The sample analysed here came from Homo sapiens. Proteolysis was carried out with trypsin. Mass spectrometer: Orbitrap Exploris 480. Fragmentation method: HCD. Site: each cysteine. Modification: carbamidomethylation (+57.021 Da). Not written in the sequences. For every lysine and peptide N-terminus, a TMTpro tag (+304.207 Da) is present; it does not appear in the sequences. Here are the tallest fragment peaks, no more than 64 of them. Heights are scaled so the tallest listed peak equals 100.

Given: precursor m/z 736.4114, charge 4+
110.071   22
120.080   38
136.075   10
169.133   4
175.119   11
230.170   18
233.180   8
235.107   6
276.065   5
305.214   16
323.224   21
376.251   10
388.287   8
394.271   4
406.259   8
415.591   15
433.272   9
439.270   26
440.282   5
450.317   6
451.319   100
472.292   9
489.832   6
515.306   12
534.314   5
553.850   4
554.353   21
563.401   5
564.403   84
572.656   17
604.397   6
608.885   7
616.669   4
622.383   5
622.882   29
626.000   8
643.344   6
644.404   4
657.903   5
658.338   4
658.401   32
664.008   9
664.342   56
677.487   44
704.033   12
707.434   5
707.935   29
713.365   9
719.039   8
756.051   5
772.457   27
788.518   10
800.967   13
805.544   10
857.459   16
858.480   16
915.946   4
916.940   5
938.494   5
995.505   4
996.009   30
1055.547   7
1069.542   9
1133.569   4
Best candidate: QLKEHAVEGDCDFQLLK
Conf.: 0.99
Molecular formula: C112[13C]21H215N27[15N]6O38S
Calculated mass: 2941.6153 Da
Mass error: +0.4 ppm
Matched intensity: 74%
Cleavages seen: 15 of 16
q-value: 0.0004
Protein match: Alpha-2-HS-glycoprotein (AHSG, P02765)
Residues: 104-120
Organism: Homo sapiens
Observed mass: 2941.616 Da
Order not fixed by the main ion series: L2-K3
What each peak is: y1+ at 451.32, y2+ at 564.40, b12+++ at 664.34, y3+ at 677.49, imm F at 120.08, b6++ at 658.40, b12++ at 996.01, b5++ at 622.88, b7++ at 707.94, b8++ at 772.46, b6+++ at 439.27, imm H at 110.07, b4++ at 554.35, b10+++ at 572.66, b10++ at 858.48, intact tag at 305.21, b5+++ at 415.59, b9++ at 800.97, b8+++ at 515.31, y4-NH3+ at 788.52, y4+ at 805.54, b13++ at 1069.54, b7+++ at 472.29, b13+++ at 713.37, b1+ at 433.27, b11+++ at 626.00, b3++ at 489.83, b14+++ at 756.05, internal-DC at 276.07, b11++ at 938.49, b14++ at 1133.57